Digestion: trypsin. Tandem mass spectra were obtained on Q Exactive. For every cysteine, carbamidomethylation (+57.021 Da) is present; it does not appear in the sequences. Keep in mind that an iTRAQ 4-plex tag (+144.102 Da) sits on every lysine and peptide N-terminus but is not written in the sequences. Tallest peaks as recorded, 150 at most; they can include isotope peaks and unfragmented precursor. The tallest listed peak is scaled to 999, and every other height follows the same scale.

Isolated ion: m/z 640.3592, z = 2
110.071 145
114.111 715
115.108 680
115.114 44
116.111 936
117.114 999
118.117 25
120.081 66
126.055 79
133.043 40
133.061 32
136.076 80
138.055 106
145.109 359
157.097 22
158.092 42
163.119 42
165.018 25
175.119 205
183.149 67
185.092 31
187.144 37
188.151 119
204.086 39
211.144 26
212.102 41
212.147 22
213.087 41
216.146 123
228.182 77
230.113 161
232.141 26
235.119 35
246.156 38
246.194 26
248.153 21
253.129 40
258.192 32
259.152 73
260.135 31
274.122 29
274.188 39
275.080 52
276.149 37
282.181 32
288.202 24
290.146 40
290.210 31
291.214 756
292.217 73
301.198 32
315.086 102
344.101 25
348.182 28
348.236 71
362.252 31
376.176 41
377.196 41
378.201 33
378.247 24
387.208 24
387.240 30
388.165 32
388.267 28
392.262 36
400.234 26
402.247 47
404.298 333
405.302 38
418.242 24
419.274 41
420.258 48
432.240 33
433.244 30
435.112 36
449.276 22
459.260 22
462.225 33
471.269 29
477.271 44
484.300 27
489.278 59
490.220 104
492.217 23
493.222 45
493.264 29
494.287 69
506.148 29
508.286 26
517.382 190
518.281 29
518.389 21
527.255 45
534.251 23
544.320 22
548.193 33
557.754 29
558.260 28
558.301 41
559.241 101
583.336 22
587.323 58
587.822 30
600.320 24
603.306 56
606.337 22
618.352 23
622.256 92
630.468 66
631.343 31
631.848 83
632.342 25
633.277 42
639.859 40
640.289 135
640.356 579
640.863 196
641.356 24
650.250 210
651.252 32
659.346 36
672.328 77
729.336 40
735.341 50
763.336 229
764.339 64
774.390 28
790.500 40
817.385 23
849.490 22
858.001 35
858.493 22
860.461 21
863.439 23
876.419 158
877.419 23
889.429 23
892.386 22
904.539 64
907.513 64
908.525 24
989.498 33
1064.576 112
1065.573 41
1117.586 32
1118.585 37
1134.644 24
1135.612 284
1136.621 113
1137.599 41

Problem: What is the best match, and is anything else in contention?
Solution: ACNCLLLK
Estimated confidence: 99%
Next best: -

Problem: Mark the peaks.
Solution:
117.114: reporter
116.111: reporter
291.214: y1
114.111: reporter
115.108: reporter
640.356: precursor^2+
145.109: intact tag
404.298: y2
763.336: b5
650.250: b4
640.863: precursor^2+ isotope
517.382: y3
876.419: b6
216.146: b1
188.151: a1
1064.576: y7
490.220: b3
622.256: a4
631.848: precursor-17^2+
292.217: y1 isotope
630.468: y4
904.539: y6
764.339: b5 isotope
735.341: a5
115.114: reporter
376.176: b2
1065.573: y7 isotope
790.500: y5
133.043: C(cam) immonium
274.188: y1-17
405.302: y2 isotope
435.112: int(CNC)
548.193: int(CNCL)
462.225: a3
989.498: b7
388.165: int(NCL)
651.252: b4 isotope
387.240: y5-17^2+
348.182: a2
118.117: reporter isotope
387.208: int(CLL)
877.419: b6 isotope
518.389: y3 isotope

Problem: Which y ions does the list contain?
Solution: y1, y2, y3, y4, y5, y6 and y7.

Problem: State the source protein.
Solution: Gamma-enolase (Eno2, P17183), residues 336 to 343 (not unique: other genes encoding it, 1).

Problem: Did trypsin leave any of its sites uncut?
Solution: None.

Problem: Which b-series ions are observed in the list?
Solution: b1, b2, b3, b4, b5, b6 and b7.